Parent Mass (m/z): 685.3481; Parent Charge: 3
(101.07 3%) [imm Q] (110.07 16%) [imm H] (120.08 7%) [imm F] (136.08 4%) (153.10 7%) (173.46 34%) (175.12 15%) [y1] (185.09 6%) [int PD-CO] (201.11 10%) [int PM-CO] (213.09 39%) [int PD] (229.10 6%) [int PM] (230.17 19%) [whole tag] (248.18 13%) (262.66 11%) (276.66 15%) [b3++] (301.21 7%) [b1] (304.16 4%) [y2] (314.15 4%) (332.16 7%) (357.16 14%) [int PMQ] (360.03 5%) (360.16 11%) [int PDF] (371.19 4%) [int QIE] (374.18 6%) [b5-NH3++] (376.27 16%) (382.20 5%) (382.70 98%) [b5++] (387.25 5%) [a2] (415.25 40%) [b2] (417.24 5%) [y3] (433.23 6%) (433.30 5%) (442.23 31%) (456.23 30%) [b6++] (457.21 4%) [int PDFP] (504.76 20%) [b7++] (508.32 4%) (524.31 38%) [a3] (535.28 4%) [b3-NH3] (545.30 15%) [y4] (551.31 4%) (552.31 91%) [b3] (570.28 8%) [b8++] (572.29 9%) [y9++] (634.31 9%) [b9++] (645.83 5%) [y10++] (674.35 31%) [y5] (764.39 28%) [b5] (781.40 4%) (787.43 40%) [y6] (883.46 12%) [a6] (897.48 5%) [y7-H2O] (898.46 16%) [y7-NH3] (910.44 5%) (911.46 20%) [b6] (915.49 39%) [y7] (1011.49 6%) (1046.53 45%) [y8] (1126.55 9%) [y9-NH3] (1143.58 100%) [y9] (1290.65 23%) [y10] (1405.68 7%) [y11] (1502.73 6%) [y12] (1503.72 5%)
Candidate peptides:
1. (+229.16)-ANHPDFPMQIEQLER (0.99)
Elemental formula: C87[13C]4H141N24[15N]O27S | Monoisotopic mass: 2053.0254 Da | Precursor error: -1.4 ppm | Bonds covered: 14 of 14 | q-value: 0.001

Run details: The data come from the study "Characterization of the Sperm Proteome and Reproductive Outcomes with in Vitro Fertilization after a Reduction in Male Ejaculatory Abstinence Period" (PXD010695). The sample derives from Homo sapiens. Proteins were subjected to digestion with trypsin. Measured on Orbitrap Fusion (HCD).